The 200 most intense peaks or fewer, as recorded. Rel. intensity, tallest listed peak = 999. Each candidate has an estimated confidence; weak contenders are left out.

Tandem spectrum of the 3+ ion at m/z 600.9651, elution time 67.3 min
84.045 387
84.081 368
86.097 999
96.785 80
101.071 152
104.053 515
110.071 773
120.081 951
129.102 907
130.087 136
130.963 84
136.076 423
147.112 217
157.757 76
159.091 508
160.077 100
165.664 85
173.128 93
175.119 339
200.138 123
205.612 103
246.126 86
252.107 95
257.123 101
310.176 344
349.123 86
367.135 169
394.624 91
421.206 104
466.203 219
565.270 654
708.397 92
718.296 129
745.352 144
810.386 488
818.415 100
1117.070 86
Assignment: HNDVVPTMAQGVIEYK, probability 85%; else HNDVVPTMAQGVLEYK, probability 5%
I/L variants: identical fragment masses.
Modified residues: none; Elemental formula: C79H125N21O25S; Precursor error: -7.8 ppm; Matched intensity: 65%; Bond coverage: 7 of 15; Measured neutral mass: 1799.873 Da; Residues the ladder does not order: H1-N2, P6-Q10, G11-E14
Assigned peaks, taking the likeliest candidate: y1 = 147.112 | y2 = 310.176 | y6 = 708.397 | b2 = 252.107 | b3 = 367.135 | b4 = 466.203 | b5 = 565.270 | y1-H2O = 129.102 | y1-NH3 = 130.087 | y3-H2O = 421.206 | b3-H2O = 349.123 | int AQG = 257.123 | imm. E-H2O = 84.045 | imm. K-NH3 = 84.081 | imm. L/I = 86.097 | imm. Q = 101.071 | imm. M = 104.053 | imm. H = 110.071 | imm. Y = 136.076

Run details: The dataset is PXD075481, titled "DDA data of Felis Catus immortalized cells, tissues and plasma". Sampled organism(s): Felis catus. Sample conditions: material: brain tissue; health: healthy. Enzymatic digestion was performed using trypsin. Fragmentation by HCD; spectra measured on Q Exactive HF.